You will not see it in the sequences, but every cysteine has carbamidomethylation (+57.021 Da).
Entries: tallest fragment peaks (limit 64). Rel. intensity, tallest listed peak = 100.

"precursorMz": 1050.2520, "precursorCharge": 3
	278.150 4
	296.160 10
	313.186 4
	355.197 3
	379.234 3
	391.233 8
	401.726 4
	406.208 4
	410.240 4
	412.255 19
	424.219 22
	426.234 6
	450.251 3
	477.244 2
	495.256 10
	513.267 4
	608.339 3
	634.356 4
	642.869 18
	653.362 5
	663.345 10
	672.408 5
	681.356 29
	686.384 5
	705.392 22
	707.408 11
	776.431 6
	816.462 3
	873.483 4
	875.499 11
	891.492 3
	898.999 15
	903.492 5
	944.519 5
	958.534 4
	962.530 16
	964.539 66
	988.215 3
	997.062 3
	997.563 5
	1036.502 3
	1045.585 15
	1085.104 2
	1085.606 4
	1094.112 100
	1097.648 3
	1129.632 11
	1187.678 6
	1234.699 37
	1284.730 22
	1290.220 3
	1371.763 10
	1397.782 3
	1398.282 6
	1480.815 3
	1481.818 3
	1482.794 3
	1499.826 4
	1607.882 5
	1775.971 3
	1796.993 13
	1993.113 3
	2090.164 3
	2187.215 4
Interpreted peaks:
412.255 y(4)
707.408 y(7) +PPT
875.499 y(9) +PA
1187.678 y(12) +PSK
1284.730 y(13) +P
642.869 y(13)^2
1371.763 y(14) +S
686.384 y(14)^2
1499.826 y(15) +Q
1796.993 y(18) +PSL
898.999 y(18)^2
1993.113 y(20) +PV
997.062 y(20)^2
2090.164 y(21) +P
1045.585 y(21)^2
2187.215 y(22) +P
1094.112 y(22)^2
1129.632 y(23)^2 +A
1234.699 y(25)^2 +PL
1397.782 y(28)^2 +PTQ
964.539 y(29)^3 +P
1481.818 y(30)^2 +A
988.215 y(30)^3
355.197 b(4)
681.356 b(7) +PTQ
891.492 b(9) +PL
962.530 b(10) +A
634.356 y(13)-NH3^2
1482.794 y(15)-NH3
1085.104 y(22)-H2O^2
1085.606 y(22)-NH3^2
1290.220 y(26)-NH3^2
663.345 b(7)-H2O
873.483 b(9)-H2O
944.519 b(10)-H2O
653.362 a(7)
278.150 int. PPT-H2O
296.160 int. PPT
313.186 int. PSK
379.234 int. PLAP
391.233 int. PPPV
410.240 int. QPLA
424.219 int. PPTQ
426.234 int. PSLQ
513.267 int. PSLQS
608.339 int. PTQPLA
997.563 y(20)^2 13C
1398.282 y(28)^2 13C
Candidate peptides: {"SVAPPTQPLAPPPVPSLQSPPSKPAPPTPPAK": "90%"}
Formula: C146H234N36O41
Matched intensity: 87%
Cleavages seen: 16 of 31
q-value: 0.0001
From protein: Translation initiation factor IF-2 (infB, P72689)
Protein positions: 143-174

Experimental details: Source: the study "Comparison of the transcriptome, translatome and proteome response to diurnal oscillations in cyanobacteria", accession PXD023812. The sample under study is from Synechocystis sp. PCC 6803 substr. GT-I. Peptides were produced with trypsin as the protease. Setup: Q Exactive HF, HCD.